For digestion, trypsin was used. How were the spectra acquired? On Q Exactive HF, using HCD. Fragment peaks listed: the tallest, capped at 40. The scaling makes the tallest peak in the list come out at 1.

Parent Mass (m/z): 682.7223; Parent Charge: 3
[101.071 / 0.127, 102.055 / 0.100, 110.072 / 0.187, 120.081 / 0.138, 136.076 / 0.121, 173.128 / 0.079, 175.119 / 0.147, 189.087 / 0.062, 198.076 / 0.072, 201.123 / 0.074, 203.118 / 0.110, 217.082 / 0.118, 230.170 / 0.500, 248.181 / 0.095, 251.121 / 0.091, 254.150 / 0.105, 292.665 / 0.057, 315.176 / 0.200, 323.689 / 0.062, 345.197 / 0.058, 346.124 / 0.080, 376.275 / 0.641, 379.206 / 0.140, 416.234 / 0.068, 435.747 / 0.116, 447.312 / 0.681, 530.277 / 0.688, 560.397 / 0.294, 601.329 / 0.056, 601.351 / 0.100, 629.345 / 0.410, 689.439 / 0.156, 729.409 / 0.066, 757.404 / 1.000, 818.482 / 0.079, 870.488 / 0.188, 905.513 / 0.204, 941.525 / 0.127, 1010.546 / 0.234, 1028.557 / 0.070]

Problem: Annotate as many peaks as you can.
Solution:
376.275	y1 +K(tmt)
447.312	y2 +A
560.397	y3 +L
689.439	y4 +E
818.482	y5 +E
905.513	y6 +S
345.197	b1 +(tmt)-D
416.234	b2 +A
530.277	b3 +N
629.345	b4 +V
757.404	b5 +Q
870.488	b6 +I
941.525	b7 +A
1028.557	b8 +S
1010.546	b8-H2O
601.351	a4
729.409	a5
173.128	int(SI-CO)
189.087	int(SE-CO)
201.123	int(SI)
217.082	int(SE)
346.124	int(SEE)
101.071	immonium Q
102.055	immonium E
230.170	whole tag

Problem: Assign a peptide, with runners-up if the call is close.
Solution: (tmt)-DANVQIASISEELAK(tmt) [almost certain]

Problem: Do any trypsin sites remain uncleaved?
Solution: None present.